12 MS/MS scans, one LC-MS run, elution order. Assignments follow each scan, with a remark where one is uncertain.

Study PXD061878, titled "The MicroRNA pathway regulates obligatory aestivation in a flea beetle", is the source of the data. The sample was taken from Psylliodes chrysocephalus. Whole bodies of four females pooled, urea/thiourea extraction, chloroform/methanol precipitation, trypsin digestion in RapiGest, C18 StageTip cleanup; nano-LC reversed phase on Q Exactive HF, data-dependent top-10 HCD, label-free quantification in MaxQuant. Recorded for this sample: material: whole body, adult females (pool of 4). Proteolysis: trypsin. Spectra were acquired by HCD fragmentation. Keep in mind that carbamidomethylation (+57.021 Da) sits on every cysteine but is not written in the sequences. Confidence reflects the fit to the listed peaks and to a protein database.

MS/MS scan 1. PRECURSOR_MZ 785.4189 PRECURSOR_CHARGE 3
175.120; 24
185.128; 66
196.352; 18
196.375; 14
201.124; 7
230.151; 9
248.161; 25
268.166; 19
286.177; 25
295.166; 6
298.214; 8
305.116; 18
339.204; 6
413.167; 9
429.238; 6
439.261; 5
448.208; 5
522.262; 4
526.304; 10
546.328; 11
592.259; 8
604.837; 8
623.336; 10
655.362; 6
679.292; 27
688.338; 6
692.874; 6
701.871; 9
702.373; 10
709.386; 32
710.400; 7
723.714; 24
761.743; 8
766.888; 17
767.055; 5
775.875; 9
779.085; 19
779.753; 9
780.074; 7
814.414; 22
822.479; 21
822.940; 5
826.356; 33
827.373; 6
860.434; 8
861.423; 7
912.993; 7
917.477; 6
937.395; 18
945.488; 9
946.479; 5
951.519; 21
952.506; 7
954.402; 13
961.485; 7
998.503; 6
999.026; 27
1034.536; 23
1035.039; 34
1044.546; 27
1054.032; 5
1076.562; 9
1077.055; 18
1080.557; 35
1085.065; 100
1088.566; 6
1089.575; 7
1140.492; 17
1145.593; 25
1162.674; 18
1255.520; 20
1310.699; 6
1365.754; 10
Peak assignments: 248.16: y2 | 546.33: y5 | 709.39: y6 | 822.48: y7 | 951.52: y8 | 1080.56: y9 | 604.84: y10++ | 655.36: y11++ | 912.99: y15++ | 999.03: y17++ | 1034.54: y18++ | 1085.07: y19++ | 723.71: y19+++ | 185.13: b2 | 286.18: b3 | 945.49: b9 | 1044.55: b10 | 1145.59: b11 | 701.87: b13++ | 822.94: b15++ | 230.15: y2-H2O | 1076.56: y19-NH3++ | 268.17: b3-H2O | 339.20: b4-H2O | 692.87: b13-H2O++ | 814.41: b15-NH3++ | 779.09: precursor-H2O+++ | 201.12: internal-VT | 702.37: b13++ M+1 | 1035.04: y18++ M+1 | 1077.06: y19-NH3++ M+1
Top hit: AITAGDRPYVTKEELYANLTK via the M+1 peak 99%
Bond coverage: 13 of 20; Protein match: Spectrin alpha chain (PSYICH_LOCUS6512, A0A9P0G8J2); Protein positions: 2357-2377; Observed mass: 2353.235 Da (M+1 peak)

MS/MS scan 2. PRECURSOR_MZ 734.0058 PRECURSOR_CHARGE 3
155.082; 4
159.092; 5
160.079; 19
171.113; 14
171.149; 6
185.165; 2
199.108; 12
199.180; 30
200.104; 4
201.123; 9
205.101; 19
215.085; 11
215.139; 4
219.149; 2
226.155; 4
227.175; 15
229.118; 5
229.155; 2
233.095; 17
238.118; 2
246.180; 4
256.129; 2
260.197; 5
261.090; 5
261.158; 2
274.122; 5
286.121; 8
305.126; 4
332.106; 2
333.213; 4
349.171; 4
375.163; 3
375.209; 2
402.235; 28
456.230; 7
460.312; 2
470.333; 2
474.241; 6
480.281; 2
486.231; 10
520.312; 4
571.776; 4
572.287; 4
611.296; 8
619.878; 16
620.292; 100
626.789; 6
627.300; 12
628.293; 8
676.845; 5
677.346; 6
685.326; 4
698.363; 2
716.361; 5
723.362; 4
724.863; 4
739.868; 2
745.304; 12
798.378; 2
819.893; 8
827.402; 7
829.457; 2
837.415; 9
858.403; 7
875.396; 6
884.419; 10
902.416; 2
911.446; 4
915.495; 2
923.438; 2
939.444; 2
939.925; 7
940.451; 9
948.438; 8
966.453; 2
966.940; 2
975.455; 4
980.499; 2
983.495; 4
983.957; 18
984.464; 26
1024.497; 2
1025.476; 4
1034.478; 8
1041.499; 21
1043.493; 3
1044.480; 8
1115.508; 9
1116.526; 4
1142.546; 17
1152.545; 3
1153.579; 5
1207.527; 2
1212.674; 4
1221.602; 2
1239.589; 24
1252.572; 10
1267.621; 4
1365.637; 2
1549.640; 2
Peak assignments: 349.17: y3 | 486.23: y4 | 745.30: y7 | 858.40: y8 | 1044.48: y9 | 1115.51: y10 | 1252.57: y11 | 626.79: y11++ | 1365.64: y12 | 739.87: y13++ | 819.89: y14++ | 884.42: y15++ | 948.44: y16++ | 983.96: y17++ | 1034.48: y18++ | 233.10: b2 | 875.40: y15-H2O++ | 939.44: y16-H2O++ | 939.93: y16-NH3++ | 975.46: y17-NH3++ | 1025.48: y18-H2O++ | 215.09: b2-H2O | 286.12: b3-H2O | 205.10: a2 | 159.09: Imm-W | 984.46: y17++ M+1
Top hit: MTAQECLIHAWLSGDHSDK via the M+1 peak 99%
Bond coverage: 14 of 18; Protein match: non-specific serine/threonine protein kinase (PSYICH_LOCUS4557, A0A9P0CR31); Protein positions: 8188-8206; Observed mass: 2198.996 Da (M+1 peak)

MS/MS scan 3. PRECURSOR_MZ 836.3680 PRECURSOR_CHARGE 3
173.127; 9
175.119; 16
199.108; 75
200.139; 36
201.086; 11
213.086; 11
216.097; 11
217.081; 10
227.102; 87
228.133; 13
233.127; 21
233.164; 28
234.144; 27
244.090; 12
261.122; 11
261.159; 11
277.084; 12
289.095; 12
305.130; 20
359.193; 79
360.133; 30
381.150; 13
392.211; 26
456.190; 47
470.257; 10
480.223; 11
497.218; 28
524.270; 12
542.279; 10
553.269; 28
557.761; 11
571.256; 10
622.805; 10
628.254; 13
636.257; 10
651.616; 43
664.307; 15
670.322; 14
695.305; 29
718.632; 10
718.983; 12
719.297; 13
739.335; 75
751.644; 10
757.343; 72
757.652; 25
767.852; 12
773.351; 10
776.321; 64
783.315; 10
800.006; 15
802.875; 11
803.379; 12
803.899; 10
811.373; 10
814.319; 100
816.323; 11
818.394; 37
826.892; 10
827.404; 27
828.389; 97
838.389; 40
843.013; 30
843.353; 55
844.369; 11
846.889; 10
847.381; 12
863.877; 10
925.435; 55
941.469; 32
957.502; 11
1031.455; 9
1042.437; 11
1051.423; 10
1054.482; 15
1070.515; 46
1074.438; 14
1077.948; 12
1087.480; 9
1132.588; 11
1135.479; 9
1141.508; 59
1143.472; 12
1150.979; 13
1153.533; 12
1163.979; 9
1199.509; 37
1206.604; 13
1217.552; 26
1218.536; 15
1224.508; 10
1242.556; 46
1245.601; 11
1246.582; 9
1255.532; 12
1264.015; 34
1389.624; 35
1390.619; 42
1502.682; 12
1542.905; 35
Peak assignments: 234.14: y2 | 392.21: y4 | 670.32: y6 | 757.34: y7 | 828.39: y8 | 941.47: y9 | 1070.52: y10 | 1217.55: y11 | 846.89: y15++ | 497.22: b4 | 628.25: b5 | 814.32: b7 | 456.19: b8++ | 1074.44: b9 | 783.32: b13++ | 739.34: y7-H2O | 811.37: y8-NH3 | 664.31: y12-H2O++ | 1143.47: b10-H2O | 636.26: b11-H2O++
Top hit: VMHEMGEPYSQM[+15.9949]ELASFMSASK via the M+1 peak 99%
Bond coverage: 13 of 21; Protein match: alanine transaminase (PSYICH_LOCUS15622, A0A9P0GGT7); Protein positions: 322-343; Observed mass: 2506.082 Da (M+1 peak)

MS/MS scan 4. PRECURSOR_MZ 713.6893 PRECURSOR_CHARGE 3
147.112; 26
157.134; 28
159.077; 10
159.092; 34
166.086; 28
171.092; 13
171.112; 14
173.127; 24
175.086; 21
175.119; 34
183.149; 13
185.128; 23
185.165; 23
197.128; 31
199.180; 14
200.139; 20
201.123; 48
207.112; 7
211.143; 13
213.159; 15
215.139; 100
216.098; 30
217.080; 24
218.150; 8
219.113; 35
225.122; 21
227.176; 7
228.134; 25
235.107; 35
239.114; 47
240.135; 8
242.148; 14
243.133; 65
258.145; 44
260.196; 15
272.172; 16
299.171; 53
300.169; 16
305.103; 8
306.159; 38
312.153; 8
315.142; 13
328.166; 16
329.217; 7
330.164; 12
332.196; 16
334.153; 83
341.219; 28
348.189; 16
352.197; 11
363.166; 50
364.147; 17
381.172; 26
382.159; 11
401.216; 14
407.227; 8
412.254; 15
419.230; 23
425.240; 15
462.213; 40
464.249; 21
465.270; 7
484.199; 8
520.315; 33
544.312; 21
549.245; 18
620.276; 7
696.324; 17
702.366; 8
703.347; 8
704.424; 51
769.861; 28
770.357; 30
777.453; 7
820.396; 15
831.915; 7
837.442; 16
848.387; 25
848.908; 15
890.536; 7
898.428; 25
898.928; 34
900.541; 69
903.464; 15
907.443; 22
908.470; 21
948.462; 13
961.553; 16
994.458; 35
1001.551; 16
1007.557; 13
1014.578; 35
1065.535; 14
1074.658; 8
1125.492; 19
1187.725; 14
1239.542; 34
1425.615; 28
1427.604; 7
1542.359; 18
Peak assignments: 175.12: y1 | 820.40: y6 | 994.46: y8 | 1125.49: y9 | 1239.54: y10 | 620.28: y10++ | 1425.62: y11 | 769.86: y12++ | 898.43: y15++ | 243.13: b2 | 200.14: y3-NH3++ | 225.12: b2-H2O | 425.24: b4-H2O | 215.14: a2 | 240.14: internal-VTG-H2O | 258.15: internal-VTG | 159.09: Imm-W | 770.36: y12++ M+1 | 898.93: y15++ M+1
Top hit: ELVTGVIWNMSSCEDLKR via the M+2 peak 99%
Bond coverage: 9 of 17; Protein match: Catenin delta-2 (PSYICH_LOCUS4354, A0A9P0CPS3); Protein positions: 382-399; Observed mass: 2138.046 Da (M+2 peak)

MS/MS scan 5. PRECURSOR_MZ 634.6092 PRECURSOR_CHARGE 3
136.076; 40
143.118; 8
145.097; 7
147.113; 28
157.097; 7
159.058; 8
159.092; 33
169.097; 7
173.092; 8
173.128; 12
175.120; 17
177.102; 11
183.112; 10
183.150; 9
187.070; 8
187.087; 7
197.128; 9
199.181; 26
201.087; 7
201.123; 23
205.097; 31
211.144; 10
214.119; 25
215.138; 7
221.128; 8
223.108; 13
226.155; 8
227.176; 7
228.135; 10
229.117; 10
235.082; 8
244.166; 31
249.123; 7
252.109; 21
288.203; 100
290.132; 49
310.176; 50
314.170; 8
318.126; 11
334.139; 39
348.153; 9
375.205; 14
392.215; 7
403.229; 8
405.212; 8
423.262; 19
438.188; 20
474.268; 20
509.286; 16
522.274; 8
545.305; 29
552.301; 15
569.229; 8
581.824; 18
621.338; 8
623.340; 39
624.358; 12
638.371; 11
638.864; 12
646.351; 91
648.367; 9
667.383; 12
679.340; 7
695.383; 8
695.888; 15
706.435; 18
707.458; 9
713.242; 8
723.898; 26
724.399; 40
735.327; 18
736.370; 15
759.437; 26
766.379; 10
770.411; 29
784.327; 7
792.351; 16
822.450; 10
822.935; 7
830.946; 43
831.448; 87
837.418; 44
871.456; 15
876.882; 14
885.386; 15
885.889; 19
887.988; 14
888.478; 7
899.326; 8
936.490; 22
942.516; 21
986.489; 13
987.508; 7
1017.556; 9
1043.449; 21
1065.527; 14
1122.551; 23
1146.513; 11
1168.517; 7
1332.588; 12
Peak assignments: 147.11: y1 | 310.18: y2 | 423.26: y3 | 552.30: y4 | 623.34: y5 | 770.41: y6 | 871.46: y7 | 986.49: y8 | 1146.51: y9 | 1332.59: y10 | 735.33: y11++ | 792.35: y12++ | 885.39: y13++ | 318.13: b2 | 569.23: b4 | 876.88: y13-NH3++ | 290.13: a2 | 314.17: internal-AEI | 348.15: internal-FAE | 438.19: internal-WNH | 136.08: Imm-Y | 159.09: Imm-W | 885.89: y13++ M+1
Top hit: MWNHWCDTFAEIYK via the M+1 peak 99%
Bond coverage: 13 of 13; Protein match: AB hydrolase-1 domain-containing protein (PSYICH_LOCUS13468, A0A9P0D9W1); Protein positions: 197-210; Observed mass: 1900.806 Da (M+1 peak)

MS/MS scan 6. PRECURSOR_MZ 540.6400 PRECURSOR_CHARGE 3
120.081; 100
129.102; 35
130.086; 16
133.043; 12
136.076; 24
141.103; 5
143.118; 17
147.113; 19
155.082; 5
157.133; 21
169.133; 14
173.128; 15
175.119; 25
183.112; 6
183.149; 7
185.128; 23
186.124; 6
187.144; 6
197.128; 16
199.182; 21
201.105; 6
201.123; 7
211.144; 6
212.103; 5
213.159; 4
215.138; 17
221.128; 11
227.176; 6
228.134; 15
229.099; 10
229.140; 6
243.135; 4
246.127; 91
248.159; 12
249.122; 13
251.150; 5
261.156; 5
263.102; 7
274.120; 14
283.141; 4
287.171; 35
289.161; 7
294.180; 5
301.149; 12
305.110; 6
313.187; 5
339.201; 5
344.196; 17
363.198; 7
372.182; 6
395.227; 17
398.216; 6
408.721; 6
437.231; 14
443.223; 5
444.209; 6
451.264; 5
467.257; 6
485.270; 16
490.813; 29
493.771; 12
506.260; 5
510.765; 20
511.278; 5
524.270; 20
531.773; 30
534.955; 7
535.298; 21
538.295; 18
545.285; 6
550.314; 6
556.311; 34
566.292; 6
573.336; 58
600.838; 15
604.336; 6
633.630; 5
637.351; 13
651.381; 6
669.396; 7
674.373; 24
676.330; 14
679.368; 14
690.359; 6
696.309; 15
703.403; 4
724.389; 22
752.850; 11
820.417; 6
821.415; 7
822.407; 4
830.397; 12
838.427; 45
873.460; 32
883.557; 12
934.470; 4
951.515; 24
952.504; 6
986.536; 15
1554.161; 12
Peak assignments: 175.12: y1 | 408.72: y9++ | 873.46: y10 | 437.23: y10++ | 986.54: y11 | 493.77: y11++ | 550.31: y12++ | 556.31: y6-NH3 | 679.37: y15-NH3++ | 228.13: internal-AGV | 120.08: Imm-F
Top hit: SRAGFLIGDGAGVGKGR via the M+2 peak 65%
Observed mass: 1618.898 Da (M+2 peak)

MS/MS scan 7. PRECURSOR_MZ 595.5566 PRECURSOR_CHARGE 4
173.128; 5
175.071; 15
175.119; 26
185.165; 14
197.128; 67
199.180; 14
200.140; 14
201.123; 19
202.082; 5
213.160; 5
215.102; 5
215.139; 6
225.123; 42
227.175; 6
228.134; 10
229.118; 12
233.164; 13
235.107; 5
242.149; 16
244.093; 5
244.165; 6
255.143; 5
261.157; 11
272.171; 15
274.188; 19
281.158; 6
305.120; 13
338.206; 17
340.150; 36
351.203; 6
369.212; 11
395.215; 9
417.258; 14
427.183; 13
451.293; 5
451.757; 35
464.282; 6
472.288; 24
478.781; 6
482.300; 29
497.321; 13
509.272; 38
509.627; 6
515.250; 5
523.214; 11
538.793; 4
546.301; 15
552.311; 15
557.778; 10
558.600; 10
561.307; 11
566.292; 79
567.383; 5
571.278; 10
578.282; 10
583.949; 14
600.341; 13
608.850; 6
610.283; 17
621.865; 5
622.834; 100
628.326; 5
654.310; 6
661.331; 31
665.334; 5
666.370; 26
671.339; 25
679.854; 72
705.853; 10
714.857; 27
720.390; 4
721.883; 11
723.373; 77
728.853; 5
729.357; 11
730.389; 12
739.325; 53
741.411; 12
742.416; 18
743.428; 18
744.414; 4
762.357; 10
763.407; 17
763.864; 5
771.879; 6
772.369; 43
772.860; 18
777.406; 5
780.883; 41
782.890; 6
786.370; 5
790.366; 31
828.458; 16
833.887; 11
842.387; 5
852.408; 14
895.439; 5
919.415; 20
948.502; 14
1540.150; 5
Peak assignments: 175.12: y1 | 272.17: y2 | 472.29: y4 | 600.34: y5 | 828.46: y7 | 478.78: y8++ | 552.31: y9++ | 608.85: y10++ | 666.37: y11++ | 730.39: y12++ | 417.26: b3 | 546.30: b4 | 661.33: b5 | 790.37: b6 | 919.42: b7 | 665.33: b16+++ | 255.14: y2-NH3 | 228.13: y4-NH3++ | 721.88: y12-NH3++ | 772.37: b6-H2O
Top hit: RLFEDEEQDLFKDLQSLPR via the M+1 peak 99%
Bond coverage: 15 of 18; Protein match: Achaete scute target 1 (PSYICH_LOCUS4680, A0A9P0CJ58); Protein positions: 266-284; Observed mass: 2378.197 Da (M+1 peak)

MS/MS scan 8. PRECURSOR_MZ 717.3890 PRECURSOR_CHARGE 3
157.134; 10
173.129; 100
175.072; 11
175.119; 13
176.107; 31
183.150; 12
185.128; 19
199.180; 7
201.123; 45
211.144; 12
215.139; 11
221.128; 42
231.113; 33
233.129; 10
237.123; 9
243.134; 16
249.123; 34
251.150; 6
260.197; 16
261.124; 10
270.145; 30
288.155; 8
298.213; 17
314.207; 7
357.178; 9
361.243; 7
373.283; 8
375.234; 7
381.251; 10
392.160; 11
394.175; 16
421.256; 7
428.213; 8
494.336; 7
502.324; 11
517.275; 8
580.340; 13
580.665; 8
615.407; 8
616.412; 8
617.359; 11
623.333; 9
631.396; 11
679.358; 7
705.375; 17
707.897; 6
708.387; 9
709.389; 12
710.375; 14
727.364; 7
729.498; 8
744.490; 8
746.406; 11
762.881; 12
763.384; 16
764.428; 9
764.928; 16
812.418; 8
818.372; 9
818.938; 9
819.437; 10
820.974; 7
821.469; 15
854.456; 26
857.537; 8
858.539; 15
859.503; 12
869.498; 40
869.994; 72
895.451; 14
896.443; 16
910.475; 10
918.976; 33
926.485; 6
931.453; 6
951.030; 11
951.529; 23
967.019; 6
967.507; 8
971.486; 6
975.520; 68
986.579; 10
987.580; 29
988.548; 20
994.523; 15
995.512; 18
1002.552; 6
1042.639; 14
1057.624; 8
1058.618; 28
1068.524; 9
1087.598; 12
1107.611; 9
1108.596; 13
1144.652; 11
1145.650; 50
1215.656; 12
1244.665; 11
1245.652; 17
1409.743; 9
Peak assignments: 260.20: y2 | 361.24: y3 | 710.38: y6 | 896.44: y8 | 995.51: y9 | 1108.60: y10 | 1245.65: y11 | 623.33: y11++ | 708.39: y13++ | 764.93: y14++ | 821.47: y15++ | 869.99: y16++ | 951.53: y17++ | 249.12: b2 | 231.11: b2-H2O | 394.18: b3-H2O | 221.13: a2 | 381.25: internal-PLLG | 421.26: internal-LGIH | 494.34: internal-PLLGI | 631.40: internal-PLLGIH
Top hit: FTYPLLGIHLVADYGQ[+0.9840]TLK 90%
Bond coverage: 12 of 18; Protein match: Apolipophorin (PSYICH_LOCUS3168, A0A9P0CET2); Protein positions: 1254-1272; Observed mass: 2149.145 Da

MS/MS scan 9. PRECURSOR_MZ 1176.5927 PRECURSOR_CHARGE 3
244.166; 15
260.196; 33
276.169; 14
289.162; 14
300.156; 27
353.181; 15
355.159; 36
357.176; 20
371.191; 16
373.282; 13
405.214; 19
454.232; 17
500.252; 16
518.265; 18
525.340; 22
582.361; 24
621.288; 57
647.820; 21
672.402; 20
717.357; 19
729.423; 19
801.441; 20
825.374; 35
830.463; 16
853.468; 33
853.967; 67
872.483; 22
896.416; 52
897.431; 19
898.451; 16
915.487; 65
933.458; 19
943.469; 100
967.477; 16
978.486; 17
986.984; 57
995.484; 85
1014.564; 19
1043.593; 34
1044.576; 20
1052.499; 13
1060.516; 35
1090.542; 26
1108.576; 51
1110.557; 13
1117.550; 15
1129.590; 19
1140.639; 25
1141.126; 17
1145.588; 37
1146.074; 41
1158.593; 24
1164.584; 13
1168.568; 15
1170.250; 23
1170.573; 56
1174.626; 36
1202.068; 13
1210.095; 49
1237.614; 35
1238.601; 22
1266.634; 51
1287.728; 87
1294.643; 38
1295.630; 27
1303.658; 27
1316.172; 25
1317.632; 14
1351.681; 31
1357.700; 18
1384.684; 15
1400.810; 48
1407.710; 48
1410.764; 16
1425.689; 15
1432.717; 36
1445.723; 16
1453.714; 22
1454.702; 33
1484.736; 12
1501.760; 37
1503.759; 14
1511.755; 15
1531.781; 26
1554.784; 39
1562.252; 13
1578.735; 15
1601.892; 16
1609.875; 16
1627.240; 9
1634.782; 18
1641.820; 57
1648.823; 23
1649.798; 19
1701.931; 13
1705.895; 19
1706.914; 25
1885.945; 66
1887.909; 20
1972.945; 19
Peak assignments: 260.20: y2 | 373.28: y3 | 244.17: y4++ | 672.40: y6 | 801.44: y7 | 915.49: y8 | 1043.59: y9 | 1174.63: y10 | 1303.66: y11 | 1432.72: y12 | 1531.78: y13 | 1885.95: y16 | 943.47: y16++ | 1972.95: y17 | 986.98: y17++ | 1060.52: y18++ | 1145.59: y20++ | 1210.10: y21++ | 1266.63: y22++ | 1316.17: y23++ | 1351.68: y24++ | 1453.71: y26++ | 276.17: b2 | 405.21: b3 | 621.29: b5 | 825.37: b7 | 896.42: b8 | 995.48: b9 | 1108.58: b10 | 1237.61: b11 | 1294.64: b12 | 647.82: b12++ | 1407.71: b13 | 1554.78: b14 | 1641.82: b15 | 898.45: y8-NH3 | 978.49: y17-NH3++ | 1090.54: b10-H2O | 1168.57: b21-NH3++ | 1454.70: b26-H2O++ | 1170.25: precursor-H2O+++ | 1170.57: precursor-NH3+++ | 300.16: internal-IEG | 355.16: internal-PQE | 357.18: internal-QEV | 454.23: internal-PQEV
Top hit: KFETDGFAVIEGLFSPQEVEEMKNEANNLIK via the M+1 peak 99%
Bond coverage: 23 of 30; Protein match: Phytanoyl-CoA dioxygenase (PSYICH_LOCUS15246, A0A9P0DF52); Protein positions: 8-38; Observed mass: 3526.756 Da (M+1 peak)

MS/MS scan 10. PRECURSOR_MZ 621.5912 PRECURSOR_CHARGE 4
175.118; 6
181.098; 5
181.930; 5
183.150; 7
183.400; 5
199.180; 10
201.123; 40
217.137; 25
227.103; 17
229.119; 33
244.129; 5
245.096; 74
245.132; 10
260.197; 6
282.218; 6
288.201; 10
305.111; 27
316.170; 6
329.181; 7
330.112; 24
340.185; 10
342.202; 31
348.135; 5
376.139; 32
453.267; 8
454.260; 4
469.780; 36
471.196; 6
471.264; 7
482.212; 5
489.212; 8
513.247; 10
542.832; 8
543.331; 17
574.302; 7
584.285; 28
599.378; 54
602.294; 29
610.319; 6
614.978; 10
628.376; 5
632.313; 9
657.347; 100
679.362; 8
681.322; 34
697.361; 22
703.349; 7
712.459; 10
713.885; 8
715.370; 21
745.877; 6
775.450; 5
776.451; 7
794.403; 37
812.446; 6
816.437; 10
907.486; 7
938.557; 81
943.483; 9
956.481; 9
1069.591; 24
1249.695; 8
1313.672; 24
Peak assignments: 260.20: y2 | 599.38: y5 | 712.46: y6 | 938.56: y8 | 469.78: y8++ | 1069.59: y9 | 1313.67: y11 | 657.35: y11++ | 713.89: y12++ | 245.13: b2 | 316.17: b3 | 602.29: b7 | 715.37: b8 | 943.48: b10 | 513.25: b6-H2O | 584.29: b7-H2O | 697.36: b8-H2O | 217.14: a2 | 574.30: a7 | 201.12: internal-ID-CO | 227.10: internal-PE | 229.12: internal-ID | 245.10: internal-PM[+15.9949] | 329.18: internal-GSAI | 340.19: internal-PEI | 342.20: internal-IID | 453.27: internal-IPEI | 471.26: internal-LLPM[+15.9949] | 679.36: internal-PEIPEI
Top hit: IMAAGSAIIDLLPM[+15.9949]MPEIPEIIK via the M+1 peak 90%; or IMAAGSAIIDLLPMM[+15.9949]PEIPEIIK via the M+1 peak 5%
Positional isomers that this scan does not fully resolve.
Bond coverage: 12 of 22; Protein match: Uncharacterized protein (PSYICH_LOCUS10994, A0A9P0D3R4); Protein positions: 293-315; Observed mass: 2482.336 Da (M+1 peak)

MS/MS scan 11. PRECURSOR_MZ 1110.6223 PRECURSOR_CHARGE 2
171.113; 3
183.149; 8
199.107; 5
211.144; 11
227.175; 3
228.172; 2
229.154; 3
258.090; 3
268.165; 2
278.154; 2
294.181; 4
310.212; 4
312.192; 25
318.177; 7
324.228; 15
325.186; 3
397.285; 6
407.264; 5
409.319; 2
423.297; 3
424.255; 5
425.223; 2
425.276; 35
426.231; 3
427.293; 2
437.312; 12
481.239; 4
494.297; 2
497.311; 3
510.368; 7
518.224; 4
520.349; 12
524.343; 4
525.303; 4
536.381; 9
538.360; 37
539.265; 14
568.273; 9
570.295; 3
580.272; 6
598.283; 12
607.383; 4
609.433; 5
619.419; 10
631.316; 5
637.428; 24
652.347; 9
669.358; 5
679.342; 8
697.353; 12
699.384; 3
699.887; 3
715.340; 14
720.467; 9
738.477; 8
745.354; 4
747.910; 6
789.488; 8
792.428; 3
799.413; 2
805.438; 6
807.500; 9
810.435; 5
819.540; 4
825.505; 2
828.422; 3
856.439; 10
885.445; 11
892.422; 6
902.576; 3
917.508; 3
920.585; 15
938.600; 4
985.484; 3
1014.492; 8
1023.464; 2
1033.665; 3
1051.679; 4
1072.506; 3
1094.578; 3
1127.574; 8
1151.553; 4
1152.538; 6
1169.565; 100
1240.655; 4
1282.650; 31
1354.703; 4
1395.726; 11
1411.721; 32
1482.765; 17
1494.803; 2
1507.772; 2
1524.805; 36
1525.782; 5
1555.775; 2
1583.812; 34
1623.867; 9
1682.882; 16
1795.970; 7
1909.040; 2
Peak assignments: 278.15: y2 | 425.22: y3 | 539.27: y4 | 652.35: y5 | 799.41: y6 | 856.44: y7 | 985.48: y8 | 1072.51: y9 | 1169.57: y10 | 1282.65: y11 | 1395.73: y12 | 1482.77: y13 | 1583.81: y14 | 1682.88: y15 | 1795.97: y16 | 1909.04: y17 | 199.11: b2 | 312.19: b3 | 425.28: b4 | 538.36: b5 | 637.43: b6 | 738.48: b7 | 825.51: b8 | 938.60: b9 | 1051.68: b10 | 1151.55: y10-H2O | 1152.54: y10-NH3 | 294.18: b3-H2O | 407.26: b4-H2O | 520.35: b5-H2O | 619.42: b6-H2O | 720.47: b7-H2O | 807.50: b8-H2O | 920.59: b9-H2O | 1033.67: b10-H2O | 171.11: a2 | 510.37: a5 | 609.43: a6 | 183.15: internal-PI-CO | 211.14: internal-PI | 227.18: internal-IL | 324.23: internal-PIL | 427.29: internal-LLVT | 437.31: internal-PILL | 518.22: internal-PSEGF | 536.38: internal-PILLV
Top hit: TPILLVTSLIPSEGFINFMK 75%
Observed mass: 2219.230 Da

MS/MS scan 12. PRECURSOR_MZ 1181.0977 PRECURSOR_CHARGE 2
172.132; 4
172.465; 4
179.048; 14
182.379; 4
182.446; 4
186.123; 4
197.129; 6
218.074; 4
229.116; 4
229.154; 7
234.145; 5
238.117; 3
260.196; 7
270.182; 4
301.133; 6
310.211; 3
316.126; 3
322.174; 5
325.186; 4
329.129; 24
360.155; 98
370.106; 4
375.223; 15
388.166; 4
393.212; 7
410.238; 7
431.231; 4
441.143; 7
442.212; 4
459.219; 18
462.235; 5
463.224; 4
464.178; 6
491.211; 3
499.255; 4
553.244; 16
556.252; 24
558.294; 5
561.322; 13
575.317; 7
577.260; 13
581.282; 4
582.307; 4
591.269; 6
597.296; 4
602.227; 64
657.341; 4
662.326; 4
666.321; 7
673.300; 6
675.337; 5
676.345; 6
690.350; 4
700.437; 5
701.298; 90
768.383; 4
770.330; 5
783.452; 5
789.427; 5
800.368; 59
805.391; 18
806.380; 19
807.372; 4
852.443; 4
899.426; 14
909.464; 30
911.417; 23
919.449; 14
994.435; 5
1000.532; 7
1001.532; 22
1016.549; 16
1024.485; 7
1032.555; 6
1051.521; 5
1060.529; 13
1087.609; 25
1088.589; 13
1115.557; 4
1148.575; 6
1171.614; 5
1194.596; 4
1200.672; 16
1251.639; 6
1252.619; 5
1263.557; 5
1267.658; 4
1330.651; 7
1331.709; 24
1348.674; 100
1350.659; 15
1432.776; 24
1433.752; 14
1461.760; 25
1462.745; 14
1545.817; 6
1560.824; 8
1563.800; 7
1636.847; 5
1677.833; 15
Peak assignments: 260.20: y2 | 375.22: y3 | 561.32: y5 | 676.35: y6 | 789.43: y7 | 1016.55: y9 | 1087.61: y10 | 1200.67: y11 | 1331.71: y12 | 1432.78: y13 | 1563.80: y14 | 1677.83: y15 | 1545.82: y14-H2O | 1051.52: y19-NH3++ | 322.17: b3-H2O | 393.21: b4-H2O | 553.24: b5-H2O | 666.32: b6-H2O | 911.42: b8-H2O
Top hit: Q[+0.9840]LPACLNMTMIANLLDSVDLK 65%; or QLPACLN[+0.9840]MTMIANLLDSVDLK 15%; or QLPACLNMTMIANLLDSVDLK via the M+1 peak 5%
The 1 Da shift has two readings: isotope or deamidation.
Protein match: Vitellogenin (PSYICH_LOCUS4678, A0A9P0GB72); Protein positions: 1335-1355; Observed mass: 2360.181 Da